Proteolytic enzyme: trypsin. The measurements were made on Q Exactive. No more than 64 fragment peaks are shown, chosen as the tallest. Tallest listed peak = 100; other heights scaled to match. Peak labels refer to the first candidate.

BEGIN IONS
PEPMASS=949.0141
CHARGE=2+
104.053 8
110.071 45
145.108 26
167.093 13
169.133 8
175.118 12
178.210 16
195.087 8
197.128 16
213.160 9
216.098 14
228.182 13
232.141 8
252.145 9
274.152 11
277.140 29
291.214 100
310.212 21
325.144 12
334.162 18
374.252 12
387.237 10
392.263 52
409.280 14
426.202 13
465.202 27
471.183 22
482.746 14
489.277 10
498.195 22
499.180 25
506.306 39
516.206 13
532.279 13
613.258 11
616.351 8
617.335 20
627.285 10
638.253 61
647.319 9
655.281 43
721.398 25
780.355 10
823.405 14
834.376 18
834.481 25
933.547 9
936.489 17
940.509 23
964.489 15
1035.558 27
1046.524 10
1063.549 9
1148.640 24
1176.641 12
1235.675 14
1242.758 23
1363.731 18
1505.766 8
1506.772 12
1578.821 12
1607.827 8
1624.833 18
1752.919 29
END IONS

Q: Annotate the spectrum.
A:
y1 +K(+144.10): 291.21
y2 +T: 392.26
y3 +N: 506.31
y5 +SQ: 721.40
y6 +L: 834.48
y7 +V: 933.55
y10 +PVL: 1242.76
b4: 499.18
b5 +R: 655.28
b7++ +PV: 426.20
b8 +L: 964.49
b8++: 482.75
b9 +V: 1063.55
b9++: 532.28
b10 +L: 1176.64
b13 +SQN: 1505.77
y2-H2O: 374.25
y3-NH3: 489.28
y4-H2O: 616.35
y4-NH3: 617.34
b5-NH3: 638.25
b7-NH3: 834.38
b9-NH3: 1046.52
a4: 471.18
a5: 627.29
a8: 936.49
a9: 1035.56
a10: 1148.64
p-NH3++: 940.51
internal-GH-CO: 167.09
internal-PV-CO: 169.13
internal-GH: 195.09
internal-PV: 197.13
internal-VL: 213.16
internal-SQ: 216.10
internal-PVL: 310.21
internal-PVLV: 409.28
imm. M: 104.05
imm. H: 110.07
tag ion: 145.11
b13 isotope: 1506.77

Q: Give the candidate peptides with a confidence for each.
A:
  (+42.01)-MMGHRPVLVLSQNTK(+144.10)	99%

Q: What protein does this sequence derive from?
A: T-complex protein 1 subunit gamma (Cct3, P80318), residues 1 to 15; the same sequence is also encoded elsewhere (other genes: 1).

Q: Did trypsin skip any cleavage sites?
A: The peptide contains none.

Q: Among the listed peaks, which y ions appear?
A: y1, y2, y3, y5, y6, y7 and y10.